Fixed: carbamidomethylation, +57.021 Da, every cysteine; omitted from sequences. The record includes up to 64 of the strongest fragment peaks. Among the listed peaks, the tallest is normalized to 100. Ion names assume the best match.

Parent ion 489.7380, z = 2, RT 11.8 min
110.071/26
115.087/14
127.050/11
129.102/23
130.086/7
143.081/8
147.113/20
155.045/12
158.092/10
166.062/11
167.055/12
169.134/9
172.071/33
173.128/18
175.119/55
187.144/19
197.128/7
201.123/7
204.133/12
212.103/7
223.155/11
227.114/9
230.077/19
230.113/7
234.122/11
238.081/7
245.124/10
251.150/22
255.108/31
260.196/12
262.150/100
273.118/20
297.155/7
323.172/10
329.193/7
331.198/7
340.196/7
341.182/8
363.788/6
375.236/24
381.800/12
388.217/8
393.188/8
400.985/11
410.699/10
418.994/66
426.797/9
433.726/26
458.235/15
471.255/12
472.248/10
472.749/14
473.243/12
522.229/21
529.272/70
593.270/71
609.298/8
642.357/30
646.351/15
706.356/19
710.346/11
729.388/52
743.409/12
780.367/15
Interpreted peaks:
155.045	b2-NH3
158.092	y1-NH3
172.071	b2
175.119	y1
245.124	a3
255.108	b3-H2O
273.118	b3
329.193	y3-CH4SO
393.188	y3
458.235	y4-CH4SO
522.229	y4
529.272	y5-CH4SO
593.270	y5
642.357	y6-CH4SO
706.356	y6
Top hit: GNTLAEM[+15.9949]AR
ID confidence: 0.99
Share of listed intensity explained: 35%; Backbone bonds with an ion: 6 of 8; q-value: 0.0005

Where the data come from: Peptides were generated by digestion with trypsin. Peptides were fragmented with HCD and the spectra were recorded on Q Exactive.